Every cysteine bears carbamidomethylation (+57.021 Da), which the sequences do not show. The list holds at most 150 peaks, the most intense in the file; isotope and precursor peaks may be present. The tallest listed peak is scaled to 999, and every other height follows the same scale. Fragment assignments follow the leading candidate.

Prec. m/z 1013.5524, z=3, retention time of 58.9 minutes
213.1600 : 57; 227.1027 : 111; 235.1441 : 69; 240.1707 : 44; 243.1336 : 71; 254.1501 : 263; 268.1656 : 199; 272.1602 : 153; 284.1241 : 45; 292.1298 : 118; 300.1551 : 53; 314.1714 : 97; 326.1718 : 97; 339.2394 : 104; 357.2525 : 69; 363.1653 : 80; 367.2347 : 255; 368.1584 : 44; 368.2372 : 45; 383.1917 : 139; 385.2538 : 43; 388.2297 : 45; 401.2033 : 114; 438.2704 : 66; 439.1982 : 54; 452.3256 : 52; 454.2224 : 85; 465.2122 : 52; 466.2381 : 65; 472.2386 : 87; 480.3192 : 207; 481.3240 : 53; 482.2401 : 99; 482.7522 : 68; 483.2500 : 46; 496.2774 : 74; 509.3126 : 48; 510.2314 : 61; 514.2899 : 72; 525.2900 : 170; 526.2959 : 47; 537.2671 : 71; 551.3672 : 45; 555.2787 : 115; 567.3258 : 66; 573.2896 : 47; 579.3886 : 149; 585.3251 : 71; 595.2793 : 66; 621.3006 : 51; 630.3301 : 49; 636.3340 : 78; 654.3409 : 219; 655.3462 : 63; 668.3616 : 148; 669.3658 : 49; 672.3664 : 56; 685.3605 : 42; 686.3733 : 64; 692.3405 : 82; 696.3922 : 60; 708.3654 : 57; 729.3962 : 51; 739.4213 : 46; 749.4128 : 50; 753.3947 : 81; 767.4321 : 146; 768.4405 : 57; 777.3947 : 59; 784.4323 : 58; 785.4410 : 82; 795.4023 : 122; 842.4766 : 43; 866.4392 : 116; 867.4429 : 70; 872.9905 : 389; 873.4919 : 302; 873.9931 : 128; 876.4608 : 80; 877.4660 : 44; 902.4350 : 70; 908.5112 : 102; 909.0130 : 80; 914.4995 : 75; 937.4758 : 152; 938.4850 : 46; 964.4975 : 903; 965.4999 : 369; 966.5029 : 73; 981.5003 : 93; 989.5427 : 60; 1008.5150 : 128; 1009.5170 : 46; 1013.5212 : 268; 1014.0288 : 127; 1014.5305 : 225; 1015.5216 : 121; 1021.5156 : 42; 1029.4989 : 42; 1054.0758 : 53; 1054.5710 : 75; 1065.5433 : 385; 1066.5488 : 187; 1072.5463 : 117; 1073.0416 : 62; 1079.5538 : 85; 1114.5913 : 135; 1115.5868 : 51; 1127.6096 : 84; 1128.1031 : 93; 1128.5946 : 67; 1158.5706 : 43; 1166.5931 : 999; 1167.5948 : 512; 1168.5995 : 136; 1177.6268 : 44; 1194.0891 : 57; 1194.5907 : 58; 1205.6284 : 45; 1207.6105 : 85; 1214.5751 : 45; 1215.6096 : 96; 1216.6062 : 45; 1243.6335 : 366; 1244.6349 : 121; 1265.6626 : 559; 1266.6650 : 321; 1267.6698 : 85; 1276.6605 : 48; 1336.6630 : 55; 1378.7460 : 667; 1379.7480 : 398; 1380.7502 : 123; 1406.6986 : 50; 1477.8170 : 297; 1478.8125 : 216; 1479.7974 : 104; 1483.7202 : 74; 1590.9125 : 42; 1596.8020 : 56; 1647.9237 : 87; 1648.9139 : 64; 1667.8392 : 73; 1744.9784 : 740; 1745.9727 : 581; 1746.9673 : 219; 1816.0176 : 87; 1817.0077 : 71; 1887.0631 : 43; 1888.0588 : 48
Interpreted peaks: 388.23 -> y3 +NVR | 525.29 -> y4 +H | 654.34 -> y5 +E | 753.39 -> y6 +V | 964.50 -> y8 +PN | 482.75 -> y8^2 | 1065.54 -> y9 +T | 1166.59 -> y10 +T | 1265.66 -> y11 +V | 1378.75 -> y12 +L | 1477.82 -> y13 +V | 739.42 -> y13^2 | 1590.91 -> y14 +L | 1647.92 -> y15 +G | 1744.98 -> y16 +P | 872.99 -> y16^2 | 1816.02 -> y17 +A | 908.51 -> y17^2 | 1887.06 -> y18 +A | 1054.08 -> y20^2 +GY | 1127.61 -> y21^2 +F | 272.16 -> b3 +LSA | 514.29 -> b5 +LE | 585.33 -> b6 +A | 686.37 -> b7 +T | 785.44 -> b8 +V | 989.54 -> b10 +FG | 254.15 -> b3-H2O | 367.23 -> b4-H2O | 496.28 -> b5-H2O | 668.36 -> b7-H2O | 767.43 -> b8-H2O | 914.50 -> b9-H2O | 1205.63 -> b12-H2O | 1276.66 -> b13-H2O | 213.16 -> internal LV | 243.13 -> internal LE | 268.17 -> internal PGL | 292.13 -> internal GYA | 300.16 -> internal TTP | 314.17 -> internal ALE | 363.17 -> internal GYAA | 368.16 -> internal FGY | 401.20 -> internal SALE | 439.20 -> internal FGYA | 480.32 -> internal PGLVL | 579.39 -> internal PGLVLV | 368.24 -> b4-H2O iso1 | 481.32 -> internal PGLVL iso1 | 483.25 -> y8^2 iso1 | 526.30 -> y4 iso1 | 655.35 -> y5 iso1 | 669.37 -> b7-H2O iso1 | 768.44 -> b8-H2O iso1 | 873.49 -> y16^2 iso1 | 873.99 -> y16^2 iso2 | 909.01 -> y17^2 iso1 | 965.50 -> y8 iso1 | 966.50 -> y8 iso2 | 1054.57 -> y20^2 iso1 | 1066.55 -> y9 iso1 | 1128.10 -> y21^2 iso1 | 1167.59 -> y10 iso1 | 1168.60 -> y10 iso2 | 1266.67 -> y11 iso1 | 1267.67 -> y11 iso2 | 1379.75 -> y12 iso1 | 1380.75 -> y12 iso2 | 1478.81 -> y13 iso1 | 1648.91 -> y15 iso1 | 1745.97 -> y16 iso1 | 1746.97 -> y16 iso2 | 1817.01 -> y17 iso1 | 1888.06 -> y18 iso1
Likeliest peptide: LSALEATVFGYAAPGLVLVTTPNVEHNVR
Conf.: 99%
Modified residues: none; Precursor mass error: +3.8 ppm; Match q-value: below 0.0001; Source protein: Small RNA 2'-O-methyltransferase (FRAAL0279, Q0RTY9); Residues: 387-415; Organism: Frankia alni; Neutral mass: 3037.635 Da

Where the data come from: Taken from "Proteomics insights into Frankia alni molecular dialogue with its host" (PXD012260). The analysed material came from Frankia alni ACN14a. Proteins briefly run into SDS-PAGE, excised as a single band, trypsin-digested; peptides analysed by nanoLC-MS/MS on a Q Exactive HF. Sample conditions: strain: ACN14a. Proteins were proteolysed with trypsin.